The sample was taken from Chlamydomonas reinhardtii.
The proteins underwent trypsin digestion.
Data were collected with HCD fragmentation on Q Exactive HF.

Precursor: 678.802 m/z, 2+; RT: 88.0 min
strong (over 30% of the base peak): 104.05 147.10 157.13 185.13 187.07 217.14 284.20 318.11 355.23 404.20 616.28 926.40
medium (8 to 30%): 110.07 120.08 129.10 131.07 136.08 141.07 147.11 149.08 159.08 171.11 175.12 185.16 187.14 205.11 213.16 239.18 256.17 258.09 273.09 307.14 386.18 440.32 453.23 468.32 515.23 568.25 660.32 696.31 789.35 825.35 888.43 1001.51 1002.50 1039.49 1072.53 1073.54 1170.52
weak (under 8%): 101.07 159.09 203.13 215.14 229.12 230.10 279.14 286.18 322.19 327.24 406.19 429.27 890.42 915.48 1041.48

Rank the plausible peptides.
GEMITEQDMFR
Match probability: 0.99

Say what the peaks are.
101.07 imm Q, 104.05 imm M, 120.08 imm F, 159.08 a2, 175.12 y1, 187.07 b2, 318.11 b3, 322.19 y2, 453.23 y3, 568.25 y4, 696.31 y5, 789.35 b7, 825.35 y6, 926.40 y7, 1039.49 y8, 1170.52 y9
Likely also present: ALVALVEGAQPC[+57.0215]K, 2+, precursor 678.37. Ions: 147.11 y1, 185.13 b2, 284.20 b3, 307.14 y2, 355.23 b4, 404.20 y3, 468.32 b5, 660.32 y6, 888.43 y8, 1001.51 y9